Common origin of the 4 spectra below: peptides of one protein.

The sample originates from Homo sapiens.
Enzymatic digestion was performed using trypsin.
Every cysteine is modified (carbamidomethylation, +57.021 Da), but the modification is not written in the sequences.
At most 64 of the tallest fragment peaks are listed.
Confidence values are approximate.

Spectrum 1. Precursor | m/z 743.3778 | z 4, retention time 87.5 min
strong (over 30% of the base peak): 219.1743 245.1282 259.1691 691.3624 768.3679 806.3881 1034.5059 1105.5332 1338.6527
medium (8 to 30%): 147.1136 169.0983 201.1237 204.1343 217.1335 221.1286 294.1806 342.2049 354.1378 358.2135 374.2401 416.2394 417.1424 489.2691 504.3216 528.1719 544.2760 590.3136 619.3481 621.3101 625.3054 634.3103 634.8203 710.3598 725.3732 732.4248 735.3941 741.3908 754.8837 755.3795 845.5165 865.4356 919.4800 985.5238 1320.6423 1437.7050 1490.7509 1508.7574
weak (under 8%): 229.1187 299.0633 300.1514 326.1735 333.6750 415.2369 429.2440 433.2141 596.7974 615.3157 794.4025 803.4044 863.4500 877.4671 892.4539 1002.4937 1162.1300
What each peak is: 147.1136 y1 | 169.0983 internal-AP | 201.1237 internal-DL-CO | 204.1343 y2 | 217.1335 internal-FP-CO | 229.1187 internal-DL | 245.1282 internal-FP | 354.1378 b3 | 358.2135 internal-LFP | 374.2401 y4 | 415.2369 internal-PGLF | 433.2141 b8++ | 489.2691 y5 | 544.2760 y11-H2O++ | 590.3136 y6 | 596.7974 b11-H2O++ | 621.3101 b6 | 625.3054 b12-H2O++ | 634.3103 b12++ | 691.3624 y7 | 710.3598 b14-H2O++ | 754.8837 b15++ | 755.3795 b15++ iso1 | 768.3679 b7 | 794.4025 b16-H2O++ | 803.4044 b16++ | 806.3881 y8 | 865.4356 b8 | 919.4800 y9 | 1034.5059 y10 | 1105.5332 y11 | 1320.6423 b13-H2O | 1338.6527 b13 | 1437.7050 b14 | 1490.7509 b15-H2O | 1508.7574 b15
Top candidate: ESHPGLFPPTFGAVAPFLADLDTTDGLGK
How sure: 99%
Other contenders: -

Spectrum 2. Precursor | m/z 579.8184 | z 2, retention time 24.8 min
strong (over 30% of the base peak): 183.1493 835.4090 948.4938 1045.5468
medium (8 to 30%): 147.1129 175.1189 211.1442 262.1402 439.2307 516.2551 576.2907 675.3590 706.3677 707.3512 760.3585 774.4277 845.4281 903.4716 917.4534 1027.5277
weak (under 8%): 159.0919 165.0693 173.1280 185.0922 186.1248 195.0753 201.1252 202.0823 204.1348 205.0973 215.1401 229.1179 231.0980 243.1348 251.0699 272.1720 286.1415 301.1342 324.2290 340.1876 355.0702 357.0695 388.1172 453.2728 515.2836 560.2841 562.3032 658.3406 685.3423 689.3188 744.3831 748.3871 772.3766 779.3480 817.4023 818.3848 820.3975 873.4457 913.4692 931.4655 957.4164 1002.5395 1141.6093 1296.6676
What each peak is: 147.1129 y1 | 183.1493 a2 | 211.1442 b2 | 215.1401 internal-LE-CO | 243.1348 internal-LE | 324.2290 b3 | 340.1876 internal-PLE | 453.2728 b4 | 706.3677 y6 | 817.4023 y7-H2O | 818.3848 y7-NH3 | 835.4090 y7 | 931.4655 y8-NH3 | 948.4938 y8 | 1027.5277 y9-H2O | 1045.5468 y9
Top candidate: LPLEGNTMRK
How sure: 99%
Other contenders: -
Apparently also in the isolation window: EEM[Oxidation]QSNVEVVHTYR (3+), giving 175.1189 y1 | 439.2307 y3 | 576.2907 y4 | 675.3590 y5 | 774.4277 y6 | 903.4716 y7 | 1002.5395 y8

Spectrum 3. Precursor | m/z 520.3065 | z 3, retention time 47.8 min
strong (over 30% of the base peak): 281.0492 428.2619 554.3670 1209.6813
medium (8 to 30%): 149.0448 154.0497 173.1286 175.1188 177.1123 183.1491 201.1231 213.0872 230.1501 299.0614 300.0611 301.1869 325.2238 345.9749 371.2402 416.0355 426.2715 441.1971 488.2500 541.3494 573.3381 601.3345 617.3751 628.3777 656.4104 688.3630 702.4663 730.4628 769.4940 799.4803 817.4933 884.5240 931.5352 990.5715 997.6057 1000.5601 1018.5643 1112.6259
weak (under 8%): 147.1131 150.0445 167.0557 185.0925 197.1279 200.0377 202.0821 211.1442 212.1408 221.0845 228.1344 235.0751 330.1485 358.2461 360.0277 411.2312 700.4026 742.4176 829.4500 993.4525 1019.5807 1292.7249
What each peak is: 175.1188 y1 | 371.2402 y3 | 411.2312 y4-NH3 | 428.2619 y4 | 541.3494 y5 | 617.3751 b5 | 628.3777 y6 | 702.4663 a6 | 730.4628 b6 | 742.4176 y7 | 799.4803 b7-H2O | 817.4933 b7 | 829.4500 y8 | 931.5352 b8 | 990.5715 a9 | 1000.5601 b9-H2O | 1018.5643 b9
Top candidate: ILRYALSNSIGPVR
How sure: 99%
Other contenders: -

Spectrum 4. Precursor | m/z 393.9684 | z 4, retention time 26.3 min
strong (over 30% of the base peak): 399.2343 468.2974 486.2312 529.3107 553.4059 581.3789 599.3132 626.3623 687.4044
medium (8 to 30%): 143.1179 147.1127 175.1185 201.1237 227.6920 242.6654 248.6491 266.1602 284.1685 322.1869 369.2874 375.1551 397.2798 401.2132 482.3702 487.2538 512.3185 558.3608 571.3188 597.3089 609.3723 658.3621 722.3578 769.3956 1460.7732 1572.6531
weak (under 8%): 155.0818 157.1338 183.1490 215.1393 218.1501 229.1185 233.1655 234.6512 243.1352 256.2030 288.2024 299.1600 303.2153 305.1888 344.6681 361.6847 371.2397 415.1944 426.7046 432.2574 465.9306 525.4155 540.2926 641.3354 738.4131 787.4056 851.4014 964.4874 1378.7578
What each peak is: 147.1127 y1 | 215.1393 a2 | 243.1352 b2 | 303.2153 y2 | 305.1888 b5++ | 361.6847 y6++ | 371.2397 a3 | 399.2343 b3 | 512.3185 b4 | 581.3789 a5 | 609.3723 b5 | 658.3621 y6-CH4SO | 722.3578 y6 | 787.4056 y7-CH4SO | 851.4014 y7 | 964.4874 y8
Top candidate: IERLPLEGNTM[Oxidation]RK
How sure: 99%
Other contenders: -

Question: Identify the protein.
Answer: Nidogen-1 (NID1, P14543).

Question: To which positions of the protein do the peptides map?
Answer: ESHPGLFPPTFGAVAPFLADLDTTDGLGK (91-119), ILRYALSNSIGPVR (648-661), IERLPLEGNTMRK (954-966), LPLEGNTMRK (957-966).

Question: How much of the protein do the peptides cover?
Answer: In residues: 56 of 1247, or 4%.